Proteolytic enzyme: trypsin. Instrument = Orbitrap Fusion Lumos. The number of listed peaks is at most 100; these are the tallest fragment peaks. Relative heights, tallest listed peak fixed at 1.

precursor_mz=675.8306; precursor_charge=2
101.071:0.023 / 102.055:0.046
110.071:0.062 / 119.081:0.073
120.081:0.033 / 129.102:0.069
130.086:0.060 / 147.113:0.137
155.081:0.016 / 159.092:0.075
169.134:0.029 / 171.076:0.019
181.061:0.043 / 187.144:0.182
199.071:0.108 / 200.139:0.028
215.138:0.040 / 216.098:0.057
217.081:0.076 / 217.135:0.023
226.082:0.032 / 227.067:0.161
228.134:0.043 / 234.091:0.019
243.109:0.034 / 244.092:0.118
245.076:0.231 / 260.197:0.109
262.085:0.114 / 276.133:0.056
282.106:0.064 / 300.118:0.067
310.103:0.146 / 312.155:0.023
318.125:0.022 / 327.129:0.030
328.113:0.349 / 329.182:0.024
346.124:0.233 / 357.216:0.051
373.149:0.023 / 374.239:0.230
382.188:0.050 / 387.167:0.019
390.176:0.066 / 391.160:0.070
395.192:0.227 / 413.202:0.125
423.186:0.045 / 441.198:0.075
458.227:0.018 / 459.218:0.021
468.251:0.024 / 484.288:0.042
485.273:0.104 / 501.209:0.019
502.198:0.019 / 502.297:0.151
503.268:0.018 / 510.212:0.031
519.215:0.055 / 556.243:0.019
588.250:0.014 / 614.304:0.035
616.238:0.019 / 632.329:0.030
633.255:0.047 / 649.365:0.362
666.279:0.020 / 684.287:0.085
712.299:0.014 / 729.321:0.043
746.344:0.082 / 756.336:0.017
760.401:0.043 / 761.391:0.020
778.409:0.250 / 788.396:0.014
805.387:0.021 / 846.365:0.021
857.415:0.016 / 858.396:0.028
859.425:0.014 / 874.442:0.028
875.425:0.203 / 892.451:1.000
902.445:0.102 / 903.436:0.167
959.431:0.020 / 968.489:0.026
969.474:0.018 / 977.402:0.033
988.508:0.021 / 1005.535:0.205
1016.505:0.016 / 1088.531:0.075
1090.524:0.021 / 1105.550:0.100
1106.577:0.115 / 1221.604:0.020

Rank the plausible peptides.
EDTINEFQNLK (near certain)

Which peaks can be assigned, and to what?
y1+ = 147.113 | y2+ = 260.197 | y3+ = 374.239 | y4+ = 502.297 | y5+ = 649.365 | y6+ = 778.409 | y7+ = 892.451 | y8+ = 1005.535 | y8++ = 503.268 | y9+ = 1106.577 | y10+ = 1221.604 | b2+ = 245.076 | b3+ = 346.124 | y1-H2O+ = 129.102 | y1-NH3+ = 130.086 | y3-NH3+ = 357.216 | y4-H2O+ = 484.288 | y4-NH3+ = 485.273 | y6-H2O+ = 760.401 | y7-H2O+ = 874.442 | y7-NH3+ = 875.425 | y8-NH3+ = 988.508 | b2-H2O+ = 227.067 | b3-H2O+ = 328.113 | b4-H2O+ = 441.198 | b6-H2O+ = 684.287 | a1+ = 102.055 | a2+ = 217.081 | a3+ = 318.125 | TI-CO internal = 187.144 | IN-CO internal = 200.139 | TI internal = 215.138 | NE-CO internal = 216.098 | NE-H2O internal = 226.082 | IN internal = 228.134 | QN internal = 243.109 | NE internal = 244.092 | FQ internal = 276.133 | TIN internal = 329.182 | NEF-H2O internal = 373.149 | FQN internal = 390.176 | NEF internal = 391.160 | TINE internal = 458.227 | NEFQ internal = 519.215 | Imm-Q = 101.071 | Imm-F = 120.081

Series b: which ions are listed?
b2 and b3.

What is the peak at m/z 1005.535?
The identity of the m/z 1005.535 peak is y8+: the last 8 residues (INEFQNLK), charge 1+.

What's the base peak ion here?
m/z 892.451 is y7+: the last 7 residues (NEFQNLK), charge 1+.

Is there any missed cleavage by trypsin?
It has none.